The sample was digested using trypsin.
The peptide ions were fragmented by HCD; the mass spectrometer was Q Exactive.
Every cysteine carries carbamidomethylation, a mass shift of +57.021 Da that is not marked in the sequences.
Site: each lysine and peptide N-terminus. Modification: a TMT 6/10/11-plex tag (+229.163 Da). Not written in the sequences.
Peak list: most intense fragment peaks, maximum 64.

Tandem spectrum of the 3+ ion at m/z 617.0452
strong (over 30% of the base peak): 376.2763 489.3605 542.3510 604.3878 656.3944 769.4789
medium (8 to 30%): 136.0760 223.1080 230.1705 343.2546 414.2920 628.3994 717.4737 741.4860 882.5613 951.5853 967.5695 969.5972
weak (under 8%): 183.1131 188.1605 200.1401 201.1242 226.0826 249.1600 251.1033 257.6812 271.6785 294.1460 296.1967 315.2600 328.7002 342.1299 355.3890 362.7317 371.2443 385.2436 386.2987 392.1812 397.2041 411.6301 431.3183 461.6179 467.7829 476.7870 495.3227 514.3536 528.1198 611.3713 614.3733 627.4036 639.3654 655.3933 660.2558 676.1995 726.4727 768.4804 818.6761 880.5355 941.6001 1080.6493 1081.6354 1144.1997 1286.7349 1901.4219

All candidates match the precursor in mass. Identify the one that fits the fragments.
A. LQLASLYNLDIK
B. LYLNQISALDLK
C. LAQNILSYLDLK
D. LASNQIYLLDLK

LAQNILSYLDLK, option C. Matching the b and y ions to the spectrum gives 5 for A, 5 for B, 14 for C and 6 for D.

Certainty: almost certain
Annotated peaks:
ion	m/z
immonium Y	136.0760
int. LS-18	183.1131
int. LS	201.1242
int. SY-28	223.1080
whole tag	230.1705
int. SY	251.1033
a1	315.2600
b1	343.2546
y1	376.2763
a2	386.2987
int. YLD	392.1812
b2	414.2920
y2	489.3605
a3	514.3536
b3	542.3510
y3	604.3878
p-17^3	611.3713
a4	628.3994
b4-17	639.3654
b4	656.3944
y4	717.4737
a5	741.4860
b5	769.4789
y5	880.5355
b6	882.5613
a7	941.6001
b7-18	951.5853
y6	967.5695
b7	969.5972
y7	1080.6493